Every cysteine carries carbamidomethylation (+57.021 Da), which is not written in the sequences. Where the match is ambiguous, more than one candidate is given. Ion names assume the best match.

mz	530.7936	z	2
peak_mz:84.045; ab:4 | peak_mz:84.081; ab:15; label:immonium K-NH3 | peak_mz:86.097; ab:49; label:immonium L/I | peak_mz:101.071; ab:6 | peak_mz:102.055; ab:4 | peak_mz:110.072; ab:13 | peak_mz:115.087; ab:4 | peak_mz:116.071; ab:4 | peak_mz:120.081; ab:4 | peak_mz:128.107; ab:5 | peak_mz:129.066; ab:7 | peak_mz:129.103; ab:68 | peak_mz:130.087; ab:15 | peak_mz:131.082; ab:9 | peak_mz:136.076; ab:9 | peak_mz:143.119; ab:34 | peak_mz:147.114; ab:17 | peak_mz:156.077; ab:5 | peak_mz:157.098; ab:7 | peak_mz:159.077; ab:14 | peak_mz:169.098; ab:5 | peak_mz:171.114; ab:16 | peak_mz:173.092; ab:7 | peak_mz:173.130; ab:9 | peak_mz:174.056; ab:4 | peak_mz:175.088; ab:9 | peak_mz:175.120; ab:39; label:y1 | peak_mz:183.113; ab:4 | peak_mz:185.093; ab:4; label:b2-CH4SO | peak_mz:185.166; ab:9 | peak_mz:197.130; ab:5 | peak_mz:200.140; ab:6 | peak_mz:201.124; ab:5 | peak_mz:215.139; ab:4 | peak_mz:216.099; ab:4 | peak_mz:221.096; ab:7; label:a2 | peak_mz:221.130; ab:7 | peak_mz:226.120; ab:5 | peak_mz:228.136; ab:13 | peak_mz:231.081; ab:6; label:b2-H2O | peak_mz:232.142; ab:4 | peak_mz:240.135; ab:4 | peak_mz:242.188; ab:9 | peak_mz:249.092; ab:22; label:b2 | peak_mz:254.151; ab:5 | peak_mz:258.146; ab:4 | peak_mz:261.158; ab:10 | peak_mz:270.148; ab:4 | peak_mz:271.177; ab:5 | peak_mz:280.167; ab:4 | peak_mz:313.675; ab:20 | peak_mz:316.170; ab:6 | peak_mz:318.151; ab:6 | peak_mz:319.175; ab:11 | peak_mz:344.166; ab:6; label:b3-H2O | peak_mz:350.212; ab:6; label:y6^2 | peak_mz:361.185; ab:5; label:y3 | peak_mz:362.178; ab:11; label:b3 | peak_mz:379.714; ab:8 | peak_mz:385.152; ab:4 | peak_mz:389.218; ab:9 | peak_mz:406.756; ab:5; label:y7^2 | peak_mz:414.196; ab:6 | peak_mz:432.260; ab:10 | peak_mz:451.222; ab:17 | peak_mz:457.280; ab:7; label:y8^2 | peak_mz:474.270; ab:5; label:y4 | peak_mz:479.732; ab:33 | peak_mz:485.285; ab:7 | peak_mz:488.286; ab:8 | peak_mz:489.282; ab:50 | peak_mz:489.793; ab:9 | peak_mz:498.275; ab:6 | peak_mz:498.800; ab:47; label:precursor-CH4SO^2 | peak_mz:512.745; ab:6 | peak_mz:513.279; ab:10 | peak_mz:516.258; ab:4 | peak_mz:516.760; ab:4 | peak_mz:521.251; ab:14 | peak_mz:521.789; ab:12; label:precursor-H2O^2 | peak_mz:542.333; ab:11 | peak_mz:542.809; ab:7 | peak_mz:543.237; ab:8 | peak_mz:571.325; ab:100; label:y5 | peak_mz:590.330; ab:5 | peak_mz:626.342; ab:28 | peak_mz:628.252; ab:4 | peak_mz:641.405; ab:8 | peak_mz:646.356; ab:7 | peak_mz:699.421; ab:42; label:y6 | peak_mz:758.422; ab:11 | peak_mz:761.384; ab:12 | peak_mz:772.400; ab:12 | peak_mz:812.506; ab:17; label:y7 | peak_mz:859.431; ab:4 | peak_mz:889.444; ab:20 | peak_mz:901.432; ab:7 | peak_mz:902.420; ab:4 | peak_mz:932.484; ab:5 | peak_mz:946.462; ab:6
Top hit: M[+15.9949]TIKPLADR [firm]
PTMs: oxidation on M1; Monoisotopic mass: 1059.5747 Da; Backbone bonds with an ion: 7 of 8; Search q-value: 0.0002; From protein: Co-chaperonin GroES (groES, A0A2D3NAH1); Protein positions: 1-9; Organism: Prevotella intermedia; Neutral mass: 1059.573 Da; Residues whose order the peaks leave open: A7-D8

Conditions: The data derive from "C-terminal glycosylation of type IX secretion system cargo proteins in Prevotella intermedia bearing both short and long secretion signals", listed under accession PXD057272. The biological source of the sample is Prevotella intermedia ATCC 25611 = DSM 20706. Conditions of this sample: strain: ATCC 25611; medium: brain-heart infusion and tryptic soy broth with hemin, vitamin K and cysteine; time: 24 h growth. The proteins underwent trypsin digestion. Measured on Orbitrap Fusion Lumos.